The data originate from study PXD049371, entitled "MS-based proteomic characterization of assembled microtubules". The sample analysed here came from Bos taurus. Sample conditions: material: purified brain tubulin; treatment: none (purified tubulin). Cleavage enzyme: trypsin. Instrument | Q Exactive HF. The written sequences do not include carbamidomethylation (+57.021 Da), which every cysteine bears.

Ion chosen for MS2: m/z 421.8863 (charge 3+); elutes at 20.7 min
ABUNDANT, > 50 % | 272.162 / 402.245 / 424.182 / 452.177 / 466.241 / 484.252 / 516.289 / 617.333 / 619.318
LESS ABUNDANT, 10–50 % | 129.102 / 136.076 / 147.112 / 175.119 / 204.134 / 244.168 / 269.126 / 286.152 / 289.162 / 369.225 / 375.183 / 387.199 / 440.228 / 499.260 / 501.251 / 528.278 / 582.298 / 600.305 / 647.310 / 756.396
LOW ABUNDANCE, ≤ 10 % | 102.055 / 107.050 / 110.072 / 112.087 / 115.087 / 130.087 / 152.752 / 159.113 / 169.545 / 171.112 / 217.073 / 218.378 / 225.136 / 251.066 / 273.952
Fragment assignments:
102.055 → a1+
112.087 → immonium R-NH3
136.076 → immonium Y
175.119 → y1+
269.126 → b2-NH3+
286.152 → b2+
289.162 → y2+
402.245 → y3+
466.241 → b4-H2O+
484.252 → b4+
499.260 → y4-NH3+
516.289 → y4+
600.305 → y5-NH3+
617.333 → y5+
619.318 → a5+
647.310 → b5+
Likeliest peptide: ERPTYTNLNR - 0.99
Molecular formula: C53H86N18O18 | Monoisotopic mass: 1262.6367 Da | Error: +0.3 ppm | Matched intensity: 57% | Backbone bonds with an ion: 7 of 9 | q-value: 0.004 | Termini: one end was not made by the enzyme | Residues whose order the peaks leave open: E1-R2, P3-T4